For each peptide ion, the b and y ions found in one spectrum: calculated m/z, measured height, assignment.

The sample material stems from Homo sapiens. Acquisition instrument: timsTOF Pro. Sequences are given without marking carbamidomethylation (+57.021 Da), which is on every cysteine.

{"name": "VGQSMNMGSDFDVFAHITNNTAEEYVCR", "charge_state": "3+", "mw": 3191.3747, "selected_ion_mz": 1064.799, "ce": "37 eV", "peak_mz": [372.188,434.218,503.228,617.271,805.333,912.920,918.906,969.430,1027.451,1093.502,1151.016,1194.532,1223.042,1288.563,1345.584,1356.585,1454.620,1606.728], "y": [94,19,50,70,20,76,44,80,20,72,37,100,70,94,41,78,20,83], "label": ["b4","y3","b5","b6","b8","y15 2+","b17 2+","b18 2+","y8","y18 2+","y19 2+","y20 2+","y21 2+","y22 2+","y23 2+","y11","y25 2+","y13"]}

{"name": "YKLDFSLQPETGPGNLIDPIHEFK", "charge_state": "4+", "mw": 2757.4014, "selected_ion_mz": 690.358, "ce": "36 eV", "peak_mz": [292.166,294.181,377.692,385.713,405.250,423.224,443.227,498.263,520.277,556.311,560.283,641.843,667.345,673.367,690.346,690.370,718.880,754.377,767.383,769.404,770.420,867.461,880.946,882.452,885.446,995.520,998.531,1111.615,1221.615,1436.753], "y": [77,47,8,43,24,16,50,7,41,24,70,38,41,14,37,30,21,39,16,89,88,34,28,100,7,31,28,47,35,16], "label": ["b2","y2","b6 2+","y6 2+","b3","y3","y7 2+","b8 2+","b4","y9 2+","y4","y11 2+","b5","y5","b12 2+","y12 2+","y13 2+","b6","b14 2+","y14 2+","y6","b7","b16 2+","y16 2+","y7","b8","y8","y9","b10","y13"]}

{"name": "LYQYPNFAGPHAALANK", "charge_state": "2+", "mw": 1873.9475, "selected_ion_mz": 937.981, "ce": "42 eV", "peak_mz": [261.156,277.155,332.193,405.213,516.314,568.277,587.351,665.329,821.463,878.484,926.441,949.521,1054.499,1096.590,1210.633,1288.611,1307.686,1359.648,1470.749], "y": [18,38,44,100,32,68,27,21,8,51,9,20,9,21,23,19,32,8,19], "label": ["y2","b2","y3","b3","y5","b4","y6","b5","y8","y9","b7","y10","b9","y11","y12","b11","y13","b12","y14"]}

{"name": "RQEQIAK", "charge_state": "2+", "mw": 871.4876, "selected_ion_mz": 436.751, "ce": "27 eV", "peak_mz": [218.150,285.167,331.234,414.210,542.268,655.352,716.394,726.389], "y": [41,18,37,32,100,91,27,21], "label": ["y2","b2","y3","b3","b4","b5","y6","b6"]}

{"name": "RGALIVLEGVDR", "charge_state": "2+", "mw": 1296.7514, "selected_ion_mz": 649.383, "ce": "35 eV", "peak_mz": [398.251,446.236,511.335,575.278,610.404,688.362,723.488,787.431,852.530,900.515,909.552,1008.620,1013.599,1084.636,1123.647,1141.658], "y": [54,100,42,85,81,25,61,11,27,35,70,40,12,11,45,48], "label": ["b4","y4","b5","y5","b6","y6","b7","y7","b8","y8","b9","b10","y9","y10","b11","y11"]}

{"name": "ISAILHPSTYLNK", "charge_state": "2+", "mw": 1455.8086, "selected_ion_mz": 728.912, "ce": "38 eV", "peak_mz": [261.156,272.160,374.240,385.245,498.329,537.303,635.388,638.351,725.383,732.440,822.436,920.520,959.495,1072.579,1083.583,1185.663,1196.667,1256.700,1310.710,1343.732], "y": [29,62,24,100,25,51,68,22,23,15,65,14,23,18,28,7,7,6,14,7], "label": ["y2","b3","y3","b4","b5","y4","b6","y5","y6","b7","y7","b9","y8","y9","b10","y10","b11","y11","b12","y12"]}

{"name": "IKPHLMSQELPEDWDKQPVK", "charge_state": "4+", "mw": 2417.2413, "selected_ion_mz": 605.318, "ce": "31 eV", "peak_mz": [238.653,242.186,246.181,295.195,300.197,339.239,343.234,360.715,404.231,450.751,468.260,471.293,476.298,508.264,532.781,572.785,589.324,589.382,599.388,621.312,637.850,677.854,702.371,714.414,720.423,742.375,806.404,807.455,849.920,900.494,910.438,915.441,935.513,971.983,974.485,1015.521,1038.515,1064.556,1144.563,1177.640,1241.616,1354.700], "y": [8,6,3,3,11,8,30,6,5,14,11,14,23,19,57,25,7,7,24,100,3,21,7,37,11,10,3,4,9,20,7,10,7,7,12,15,8,10,6,1,16,6], "label": ["b4 2+","b2","y2","b5 2+","y5 2+","b3","y3","b6 2+","b7 2+","y7 2+","b8 2+","y4","b4","y8 2+","b9 2+","y9 2+","b10 2+","b5","y5","y10 2+","b11 2+","y11 2+","b12 2+","y6","b6","y12 2+","y13 2+","b7","y14 2+","y7","b15 2+","y15 2+","b8","y16 2+","b16 2+","y8","b17 2+","b9","y9","b10","y10","y11"]}